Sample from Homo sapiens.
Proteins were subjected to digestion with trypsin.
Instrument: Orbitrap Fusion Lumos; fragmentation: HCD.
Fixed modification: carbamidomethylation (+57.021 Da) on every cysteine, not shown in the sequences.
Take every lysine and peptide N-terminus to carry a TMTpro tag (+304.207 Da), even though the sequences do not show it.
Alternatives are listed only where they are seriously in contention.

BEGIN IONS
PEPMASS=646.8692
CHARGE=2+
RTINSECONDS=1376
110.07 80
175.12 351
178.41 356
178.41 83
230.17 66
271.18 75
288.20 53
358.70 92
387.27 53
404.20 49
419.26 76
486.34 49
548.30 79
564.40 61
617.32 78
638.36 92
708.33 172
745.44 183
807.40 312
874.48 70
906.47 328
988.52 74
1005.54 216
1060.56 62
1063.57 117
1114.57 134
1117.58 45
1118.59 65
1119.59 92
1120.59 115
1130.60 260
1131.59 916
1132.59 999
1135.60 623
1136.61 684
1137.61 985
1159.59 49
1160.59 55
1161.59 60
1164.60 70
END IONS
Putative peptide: NECVVVIR [99%]
Monoisotopic mass: 1291.7243 Da
Precursor mass error: -0.3 ppm
Intensity explained: 25%
Bonds covered: 7 of 7
Organism: Homo sapiens
Measured neutral mass: 1291.724 Da
Order taken from the database: none
Peak labels:
175.12 → y1
906.47 → b5
807.40 → b4
1005.54 → b6
745.44 → y6
708.33 → b3
638.36 → precursor-NH3^2
548.30 → b2
419.26 → b1
271.18 → y2-NH3
874.48 → y7
387.27 → y3
288.20 → y2
486.34 → y4